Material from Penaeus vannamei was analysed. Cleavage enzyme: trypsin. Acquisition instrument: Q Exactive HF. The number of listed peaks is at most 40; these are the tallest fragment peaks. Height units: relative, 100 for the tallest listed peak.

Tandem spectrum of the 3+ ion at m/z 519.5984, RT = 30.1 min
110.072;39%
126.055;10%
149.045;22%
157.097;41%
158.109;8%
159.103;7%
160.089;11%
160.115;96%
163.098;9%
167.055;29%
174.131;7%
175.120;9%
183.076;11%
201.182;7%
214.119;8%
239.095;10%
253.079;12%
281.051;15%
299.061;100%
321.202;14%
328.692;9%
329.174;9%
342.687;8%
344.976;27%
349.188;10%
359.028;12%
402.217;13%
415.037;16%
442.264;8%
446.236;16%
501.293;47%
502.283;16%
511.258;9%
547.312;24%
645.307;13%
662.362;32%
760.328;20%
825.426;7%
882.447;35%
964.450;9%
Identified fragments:
y1 +R 175.12
y5 645.31
y6 +D 760.33
b3 +[iTRAQ8plex]-AGN 547.31
b4++ +H 342.69
imm H 110.07
Peptide call: [iTRAQ8plex]-AGNHIDIMN[Ammonia-loss]ER (prob. 0.35); or anything else (prob. 0.65)
Neutral mass: 1555.773 Da